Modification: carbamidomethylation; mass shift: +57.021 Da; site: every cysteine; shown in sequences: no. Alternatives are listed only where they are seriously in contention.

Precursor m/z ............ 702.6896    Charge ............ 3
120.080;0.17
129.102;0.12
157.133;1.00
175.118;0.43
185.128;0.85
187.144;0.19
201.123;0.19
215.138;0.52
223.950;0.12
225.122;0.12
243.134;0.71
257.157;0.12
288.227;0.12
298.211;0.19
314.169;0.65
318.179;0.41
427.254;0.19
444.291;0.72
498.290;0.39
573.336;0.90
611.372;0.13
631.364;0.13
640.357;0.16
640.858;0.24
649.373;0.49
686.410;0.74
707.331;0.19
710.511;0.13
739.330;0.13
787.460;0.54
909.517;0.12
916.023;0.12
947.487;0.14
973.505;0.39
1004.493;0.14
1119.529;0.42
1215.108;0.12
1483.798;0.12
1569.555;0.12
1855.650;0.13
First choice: ALLEAIQTM[Oxidation]DGCTLEGLVR (confident)
PTMs: oxidation on M9
Elemental formula: C88H152N24O31S2
Error: -1.3 ppm
Matched intensity: 71%
Bonds covered: 12 of 18
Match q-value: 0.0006
Species: Dictyostelium discoideum
Marked peaks: 157.133 a(2), 573.336 y(5), 185.128 b(2), 686.410 y(6), 444.291 y(4), 243.134 int LE, 314.169 int LEA, 787.460 y(7), 215.138 int TL, 175.118 y(1), 1119.529 y(10), 498.290 b(5), 427.254 b(4), 187.144 int TL-CO, 298.211 b(3), 947.487 y(8), 739.330 y(13)-H2O²⁺, 611.372 b(6), 225.122 int LE-H2O, 257.157 y(2)-NH3

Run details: The study's record names Dictyostelium discoideum and Salmonella enterica subsp. enterica serovar Typhimurium str. 14028S. Experimental condition: fraction: gel slice 1. The digest was prepared with trypsin. Instrument: Q Exactive, HCD.